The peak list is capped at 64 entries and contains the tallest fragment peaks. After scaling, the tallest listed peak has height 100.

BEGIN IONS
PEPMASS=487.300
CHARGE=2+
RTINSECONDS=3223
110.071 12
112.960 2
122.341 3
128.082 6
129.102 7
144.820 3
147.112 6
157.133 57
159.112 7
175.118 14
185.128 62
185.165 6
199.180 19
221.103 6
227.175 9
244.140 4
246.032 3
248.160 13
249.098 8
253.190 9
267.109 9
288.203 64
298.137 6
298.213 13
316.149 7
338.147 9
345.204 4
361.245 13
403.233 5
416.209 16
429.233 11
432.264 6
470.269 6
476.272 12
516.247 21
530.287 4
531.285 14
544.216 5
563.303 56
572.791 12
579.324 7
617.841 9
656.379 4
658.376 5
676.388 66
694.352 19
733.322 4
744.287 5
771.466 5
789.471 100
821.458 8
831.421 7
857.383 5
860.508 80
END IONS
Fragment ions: 147.112: y1 +K, 248.160: y2 +T, 361.245: y3 +L, 476.272: y4 +D, 563.303: y5 +S, 676.388: y6 +L, 789.471: y7 +L, 860.508: y8 +A, 185.128: b2 +IA, 298.213: b3 +L, 129.102: y1-H2O, 658.376: y6-H2O, 771.466: y7-H2O, 157.133: a2, 199.180: internal LL-CO, 227.175: internal LL, 298.137: internal LSD-H2O, 316.149: internal LSD, 429.233: internal LLSD
Possible sequences:
  IALLSDLTK 99%
Share of listed intensity explained: 63%
Bond coverage: 8 of 8
Source protein: Thioredoxin-dependent peroxide reductase, mitochondrial (PRDX3, P30048)
Position in protein: 158-166
Species: Homo sapiens
Stretches of unproven order: none

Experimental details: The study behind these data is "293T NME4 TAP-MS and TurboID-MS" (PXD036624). Source species: Homo sapiens. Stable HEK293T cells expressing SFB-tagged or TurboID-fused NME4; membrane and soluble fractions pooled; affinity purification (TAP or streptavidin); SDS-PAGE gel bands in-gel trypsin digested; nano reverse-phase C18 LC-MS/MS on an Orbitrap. Protease: trypsin. Instrument: Q Exactive HF (fragmentation by HCD).